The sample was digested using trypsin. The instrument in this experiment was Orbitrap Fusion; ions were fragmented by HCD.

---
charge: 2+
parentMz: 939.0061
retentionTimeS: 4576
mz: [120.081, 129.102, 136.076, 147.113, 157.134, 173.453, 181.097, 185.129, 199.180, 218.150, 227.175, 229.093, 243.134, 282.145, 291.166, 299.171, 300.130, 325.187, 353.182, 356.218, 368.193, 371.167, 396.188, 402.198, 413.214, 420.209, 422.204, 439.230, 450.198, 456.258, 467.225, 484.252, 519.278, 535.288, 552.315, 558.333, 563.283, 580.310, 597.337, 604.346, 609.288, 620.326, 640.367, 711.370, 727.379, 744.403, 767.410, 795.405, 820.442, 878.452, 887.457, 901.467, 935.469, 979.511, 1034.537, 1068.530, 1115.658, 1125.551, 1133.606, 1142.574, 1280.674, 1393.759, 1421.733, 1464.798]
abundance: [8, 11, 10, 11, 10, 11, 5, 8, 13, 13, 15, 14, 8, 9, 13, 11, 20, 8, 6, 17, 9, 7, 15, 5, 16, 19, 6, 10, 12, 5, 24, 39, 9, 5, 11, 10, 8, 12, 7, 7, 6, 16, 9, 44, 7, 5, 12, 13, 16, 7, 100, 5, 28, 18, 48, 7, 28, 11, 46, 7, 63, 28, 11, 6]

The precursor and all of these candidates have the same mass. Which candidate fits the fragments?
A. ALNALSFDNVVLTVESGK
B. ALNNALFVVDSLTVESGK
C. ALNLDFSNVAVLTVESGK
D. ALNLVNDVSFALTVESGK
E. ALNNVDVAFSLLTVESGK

The answer is B, ALNNALFVVDSLTVESGK. Matched b and y ion counts: 7 for A, 18 for B, 7 for C, 7 for D and 9 for E.

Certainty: 99%
What each peak is:
147.113: y1
291.166: y3
420.209: y4
519.278: y5
620.326: y6
820.442: y8
935.469: y9
1034.537: y10
1133.606: y11
1280.674: y12
1393.759: y13
1464.798: y14
185.129: b2
299.171: b3
413.214: b4
484.252: b5
597.337: b6
744.403: b7
129.102: y1-H2O
402.198: y4-H2O
282.145: b3-NH3
396.188: b4-NH3
467.225: b5-NH3
580.310: b6-NH3
727.379: b7-NH3
157.134: a2
456.258: a5
229.093: int NN
300.130: int NNA
120.081: imm. F